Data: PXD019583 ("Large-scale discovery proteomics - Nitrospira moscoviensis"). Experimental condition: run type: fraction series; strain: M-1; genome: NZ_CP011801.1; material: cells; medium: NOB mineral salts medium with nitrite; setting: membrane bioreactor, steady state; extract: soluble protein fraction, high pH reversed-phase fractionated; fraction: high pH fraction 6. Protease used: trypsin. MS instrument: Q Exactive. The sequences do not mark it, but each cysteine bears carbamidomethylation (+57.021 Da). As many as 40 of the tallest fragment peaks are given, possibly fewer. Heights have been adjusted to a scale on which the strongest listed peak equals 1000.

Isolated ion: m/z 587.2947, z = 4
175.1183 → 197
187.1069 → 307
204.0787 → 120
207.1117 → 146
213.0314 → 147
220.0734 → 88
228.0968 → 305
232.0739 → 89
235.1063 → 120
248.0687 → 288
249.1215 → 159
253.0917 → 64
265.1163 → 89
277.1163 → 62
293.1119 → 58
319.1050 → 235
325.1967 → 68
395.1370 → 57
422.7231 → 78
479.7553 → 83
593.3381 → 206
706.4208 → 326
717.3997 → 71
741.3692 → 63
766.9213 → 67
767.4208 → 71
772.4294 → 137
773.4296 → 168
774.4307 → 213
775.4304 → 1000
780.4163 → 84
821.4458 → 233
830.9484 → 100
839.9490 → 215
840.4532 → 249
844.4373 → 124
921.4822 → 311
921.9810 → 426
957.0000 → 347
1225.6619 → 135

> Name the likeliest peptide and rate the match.
SVSCAYEPARPAVHDISFLAR [99%]

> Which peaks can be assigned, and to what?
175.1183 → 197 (y1)
187.1069 → 307 (b2)
204.0787 → 120 (CA-28 internal)
207.1117 → 146 (AY-28 internal)
213.0314 → 147 (unknown)
220.0734 → 88 (SC-28 internal)
228.0968 → 305 (unknown)
232.0739 → 89 (CA internal)
235.1063 → 120 (AY internal)
248.0687 → 288 (SC internal)
249.1215 → 159 (unknown)
253.0917 → 64 (HD internal)
265.1163 → 89 (YE-28 internal)
277.1163 → 62 (unknown)
293.1119 → 58 (YE internal)
319.1050 → 235 (SCA internal)
325.1967 → 68 (PAR internal)
395.1370 → 57 (CAY internal)
422.7231 → 78 (unknown)
479.7553 → 83 (y8(2+))
593.3381 → 206 (y5)
706.4208 → 326 (y6)
717.3997 → 71 (unknown)
741.3692 → 63 (unknown)
766.9213 → 67 (y14-17(2+))
767.4208 → 71 (y14-17(2+) 13C)
772.4294 → 137 (unknown)
773.4296 → 168 (unknown)
774.4307 → 213 (unknown)
775.4304 → 1000 (y14(2+))
780.4163 → 84 (unknown)
821.4458 → 233 (y7)
830.9484 → 100 (y15-18(2+))
839.9490 → 215 (y15(2+))
840.4532 → 249 (y15(2+) 13C)
844.4373 → 124 (unknown)
921.4822 → 311 (y16(2+))
921.9810 → 426 (y16(2+) 13C)
957.0000 → 347 (y17(2+))
1225.6619 → 135 (y11)

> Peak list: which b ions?
b2.

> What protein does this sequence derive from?
Spermidine/putrescine import ATP-binding protein PotA (potA, A0A0K2G9S3), residues 34 to 54.

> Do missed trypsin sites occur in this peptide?
No missed cleavages.